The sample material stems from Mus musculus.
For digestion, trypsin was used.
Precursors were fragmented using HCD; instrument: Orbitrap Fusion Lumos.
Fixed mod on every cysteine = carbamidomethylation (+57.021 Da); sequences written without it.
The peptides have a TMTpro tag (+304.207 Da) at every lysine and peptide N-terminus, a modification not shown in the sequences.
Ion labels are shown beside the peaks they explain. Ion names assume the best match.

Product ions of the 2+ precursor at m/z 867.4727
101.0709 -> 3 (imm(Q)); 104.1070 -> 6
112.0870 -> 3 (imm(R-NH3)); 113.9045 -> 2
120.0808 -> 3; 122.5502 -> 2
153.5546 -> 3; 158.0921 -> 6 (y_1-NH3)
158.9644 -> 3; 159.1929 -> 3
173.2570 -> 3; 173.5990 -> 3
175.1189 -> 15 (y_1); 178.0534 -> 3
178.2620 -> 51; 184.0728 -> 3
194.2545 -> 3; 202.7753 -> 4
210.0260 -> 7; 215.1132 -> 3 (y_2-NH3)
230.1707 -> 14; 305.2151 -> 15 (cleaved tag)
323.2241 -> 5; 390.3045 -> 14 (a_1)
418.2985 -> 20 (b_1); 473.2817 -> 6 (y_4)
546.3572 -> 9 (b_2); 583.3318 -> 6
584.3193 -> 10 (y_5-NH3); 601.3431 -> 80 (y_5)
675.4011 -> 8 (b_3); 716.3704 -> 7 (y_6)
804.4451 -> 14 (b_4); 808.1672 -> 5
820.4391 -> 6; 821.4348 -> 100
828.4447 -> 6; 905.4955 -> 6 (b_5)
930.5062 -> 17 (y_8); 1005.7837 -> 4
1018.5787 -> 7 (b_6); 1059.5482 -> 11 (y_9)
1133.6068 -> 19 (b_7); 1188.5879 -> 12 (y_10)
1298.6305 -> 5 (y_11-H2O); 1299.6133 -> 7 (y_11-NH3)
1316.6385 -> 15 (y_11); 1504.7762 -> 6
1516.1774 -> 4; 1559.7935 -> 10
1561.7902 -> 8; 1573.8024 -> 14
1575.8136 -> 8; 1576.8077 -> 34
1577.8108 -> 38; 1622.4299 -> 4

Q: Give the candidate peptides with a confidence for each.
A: {"LQEETLDQQLGR": 0.99}

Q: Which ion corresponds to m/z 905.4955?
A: m/z 905.4955 represents b_5, namely the first 5 residues (LQEET), charge 1+.

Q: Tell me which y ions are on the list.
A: y1, y4, y5, y6, y8, y9, y10 and y11.